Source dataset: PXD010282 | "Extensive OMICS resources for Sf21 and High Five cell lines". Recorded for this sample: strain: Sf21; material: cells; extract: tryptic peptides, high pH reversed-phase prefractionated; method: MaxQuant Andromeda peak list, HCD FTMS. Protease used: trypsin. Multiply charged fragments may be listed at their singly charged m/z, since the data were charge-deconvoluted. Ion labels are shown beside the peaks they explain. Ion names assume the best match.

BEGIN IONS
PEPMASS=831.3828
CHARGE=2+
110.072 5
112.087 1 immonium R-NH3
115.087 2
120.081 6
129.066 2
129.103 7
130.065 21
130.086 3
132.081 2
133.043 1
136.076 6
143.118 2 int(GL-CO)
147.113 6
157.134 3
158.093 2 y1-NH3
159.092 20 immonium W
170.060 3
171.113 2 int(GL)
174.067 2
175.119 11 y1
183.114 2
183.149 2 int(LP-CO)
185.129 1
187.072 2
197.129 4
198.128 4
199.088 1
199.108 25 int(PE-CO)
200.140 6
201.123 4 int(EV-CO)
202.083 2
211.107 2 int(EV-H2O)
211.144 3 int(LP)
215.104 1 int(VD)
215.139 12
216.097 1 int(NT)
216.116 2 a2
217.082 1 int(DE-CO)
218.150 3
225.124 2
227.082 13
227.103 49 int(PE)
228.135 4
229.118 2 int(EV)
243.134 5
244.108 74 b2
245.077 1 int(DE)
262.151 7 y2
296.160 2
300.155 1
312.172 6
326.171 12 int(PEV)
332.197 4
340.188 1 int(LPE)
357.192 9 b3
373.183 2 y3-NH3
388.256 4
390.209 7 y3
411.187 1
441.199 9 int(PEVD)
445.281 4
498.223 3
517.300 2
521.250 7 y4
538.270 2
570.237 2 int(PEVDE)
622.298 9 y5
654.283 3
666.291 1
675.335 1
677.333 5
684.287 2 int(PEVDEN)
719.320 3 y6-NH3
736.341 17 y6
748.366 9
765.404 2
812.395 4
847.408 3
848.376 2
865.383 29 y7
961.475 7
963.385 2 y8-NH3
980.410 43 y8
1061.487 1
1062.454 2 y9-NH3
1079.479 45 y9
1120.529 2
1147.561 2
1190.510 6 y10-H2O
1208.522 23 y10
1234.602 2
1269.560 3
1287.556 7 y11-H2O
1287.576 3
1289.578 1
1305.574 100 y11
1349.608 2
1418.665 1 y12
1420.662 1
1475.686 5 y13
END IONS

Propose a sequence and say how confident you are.
WGLPEVDENTMQSR
Chance of being right: 99%

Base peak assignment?
mz=1305.574; ion=y11; description=the last 11 residues (PEVDENTMQSR), charge 1+

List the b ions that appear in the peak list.
b2 and b3.